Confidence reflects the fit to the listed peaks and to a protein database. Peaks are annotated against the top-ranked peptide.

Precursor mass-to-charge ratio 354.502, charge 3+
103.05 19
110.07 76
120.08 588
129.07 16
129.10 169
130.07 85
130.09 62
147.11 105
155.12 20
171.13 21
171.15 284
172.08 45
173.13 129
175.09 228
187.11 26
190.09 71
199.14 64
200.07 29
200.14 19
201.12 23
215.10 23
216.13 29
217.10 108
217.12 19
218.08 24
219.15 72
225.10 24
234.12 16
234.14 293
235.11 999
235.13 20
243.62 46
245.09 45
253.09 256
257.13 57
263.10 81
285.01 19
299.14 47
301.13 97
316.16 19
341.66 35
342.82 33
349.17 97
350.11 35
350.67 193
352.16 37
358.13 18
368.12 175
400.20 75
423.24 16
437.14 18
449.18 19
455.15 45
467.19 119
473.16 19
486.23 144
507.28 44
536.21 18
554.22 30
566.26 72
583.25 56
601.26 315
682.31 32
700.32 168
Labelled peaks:
y1	147.11
y2	234.14
y3	349.17
y3^2	175.09
y4	486.23
y4^2	243.62
y5	601.26
y5^2	301.13
y6	700.32
y6^2	350.67
y7^2	400.20
b2	263.10
y1-18	129.10
y1-17	130.09
y2-18	216.13
y2-17	217.12
y5-18	583.25
y6-18	682.31
y6-18^2	341.66
b2-18	245.09
a2	235.11
internal VV-28	171.15
internal VD-28	187.11
internal VV	199.14
internal VD	215.10
internal DH-28	225.10
internal DH	253.09
internal VDH	352.16
internal DHD	368.12
internal DHDS	455.15
internal VDHD	467.19
H immonium	110.07
F immonium	120.08
First choice: DFVVDHDSK
Probability: 0.99
Other candidates: n/a
PTMs: none
Share of listed intensity explained: 81%
Bond coverage: 7 of 8
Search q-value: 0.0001
Stretches of unproven order: D1-F2

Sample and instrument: The sample is from Marchantia polymorpha. Enzymatic digestion was performed using trypsin. Spectra were recorded on Q Exactive Plus using HCD fragmentation.